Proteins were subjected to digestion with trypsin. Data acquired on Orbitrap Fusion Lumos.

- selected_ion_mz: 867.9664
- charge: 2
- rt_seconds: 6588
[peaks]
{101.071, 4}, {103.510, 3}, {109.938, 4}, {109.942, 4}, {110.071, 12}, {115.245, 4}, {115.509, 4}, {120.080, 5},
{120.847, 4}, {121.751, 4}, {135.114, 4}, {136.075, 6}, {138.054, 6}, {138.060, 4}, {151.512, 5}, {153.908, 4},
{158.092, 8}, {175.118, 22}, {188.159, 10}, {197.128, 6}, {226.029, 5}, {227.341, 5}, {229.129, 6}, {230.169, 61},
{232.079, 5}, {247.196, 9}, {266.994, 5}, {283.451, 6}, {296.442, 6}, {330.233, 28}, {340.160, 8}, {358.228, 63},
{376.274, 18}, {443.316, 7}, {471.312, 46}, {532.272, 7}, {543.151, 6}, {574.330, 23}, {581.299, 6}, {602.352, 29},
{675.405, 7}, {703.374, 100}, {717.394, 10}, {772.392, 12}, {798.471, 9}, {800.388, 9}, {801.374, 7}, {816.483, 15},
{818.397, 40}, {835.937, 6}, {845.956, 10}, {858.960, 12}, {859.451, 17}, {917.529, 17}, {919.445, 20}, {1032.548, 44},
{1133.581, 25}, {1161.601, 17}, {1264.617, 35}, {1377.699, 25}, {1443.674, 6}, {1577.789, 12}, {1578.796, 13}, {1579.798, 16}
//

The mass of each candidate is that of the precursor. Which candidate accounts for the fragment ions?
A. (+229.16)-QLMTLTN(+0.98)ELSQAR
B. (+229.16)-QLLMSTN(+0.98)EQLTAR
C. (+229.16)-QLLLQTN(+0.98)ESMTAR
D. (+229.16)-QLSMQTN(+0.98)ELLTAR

A, sequence (+229.16)-QLMTLTN(+0.98)ELSQAR.

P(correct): 0.99
Fragment assignments: 703.374 is y6, 358.228 is b1, 230.169 is whole tag, 471.312 is b2, 1032.548 is b7, 818.397 is y7, 1264.617 is y11, 602.352 is b3, 330.233 is a1, 1133.581 is y10, 1377.699 is y12, 574.330 is y5, 175.118 is y1, 919.445 is y8, 917.529 is b6, 1161.601 is b8, 859.451 is precursor-NH3++, 816.483 is b5, 858.960 is precursor-H2O++, 798.471 is b5-H2O, 800.388 is y7-H2O, 158.092 is y1-NH3, 443.316 is a2, 801.374 is y7-NH3, 229.129 is y2-NH3, 101.071 is immonium Q